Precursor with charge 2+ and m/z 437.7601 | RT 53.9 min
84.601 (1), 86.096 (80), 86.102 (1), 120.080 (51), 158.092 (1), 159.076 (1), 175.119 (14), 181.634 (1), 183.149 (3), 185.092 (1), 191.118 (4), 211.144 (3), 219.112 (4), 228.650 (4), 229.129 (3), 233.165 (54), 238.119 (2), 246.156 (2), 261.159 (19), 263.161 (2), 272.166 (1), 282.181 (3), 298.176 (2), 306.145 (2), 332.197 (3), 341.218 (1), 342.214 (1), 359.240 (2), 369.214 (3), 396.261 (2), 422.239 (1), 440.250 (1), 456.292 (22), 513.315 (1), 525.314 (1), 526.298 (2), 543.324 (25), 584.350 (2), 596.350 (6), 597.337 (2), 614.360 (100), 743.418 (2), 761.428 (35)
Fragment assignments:
| m/z | ion |
|---|---|
| 175.119 | y1 +R |
| 246.156 | y2 +A |
| 359.240 | y3 +L |
| 456.292 | y4 +P |
| 228.650 | y4 2+ |
| 543.324 | y5 +S |
| 272.166 | y5 2+ |
| 614.360 | y6 +A |
| 761.428 | y7 +F |
| 261.159 | b2 +IF |
| 332.197 | b3 +A |
| 158.092 | y1-NH3 |
| 229.129 | y2-NH3 |
| 342.214 | y3-NH3 |
| 525.314 | y5-H2O |
| 526.298 | y5-NH3 |
| 263.161 | y5-H2O 2+ |
| 596.350 | y6-H2O |
| 597.337 | y6-NH3 |
| 743.418 | y7-H2O |
| 233.165 | a2 |
| 159.076 | int. AS |
| 183.149 | int. PL-CO |
| 185.092 | int. SP |
| 191.118 | int. FA-CO |
| 211.144 | int. PL |
| 219.112 | int. FA |
| 282.181 | int. PLA |
| 298.176 | int. SPL |
| 306.145 | int. FAS |
| 369.214 | int. ASPL |
| 86.096 | imm(L/I) |
| 120.080 | imm(F) |
Proposed sequence: IFASPLAR
Match confidence: 0.99
Modifications: none
Elemental formula: C41H67N11O10
Monoisotopic mass: 873.5072 Da
Precursor mass error: -1.8 ppm
Matched intensity: 97%
Bond coverage: 7 of 7
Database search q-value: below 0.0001
Measured neutral mass: 873.506 Da
Order taken from the database: none

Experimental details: Taxonomy: Arabidopsis thaliana. The study asks how light and the E3 ligase COP1 control intron retention and nuclear detainment of intron-retained transcripts through the spliceosome during Arabidopsis seedling photomorphogenesis. For this proteomics part, tagged dominant cop1-6 suppressor proteins (DCS1–DCS6) were immunoprecipitated from overexpression lines, and co-purified proteins were identified to define the DCS interactomes and their links to the spliceosome. Proteins were proteolysed with trypsin. Acquisition details: instrument Orbitrap Fusion, fragmentation HCD.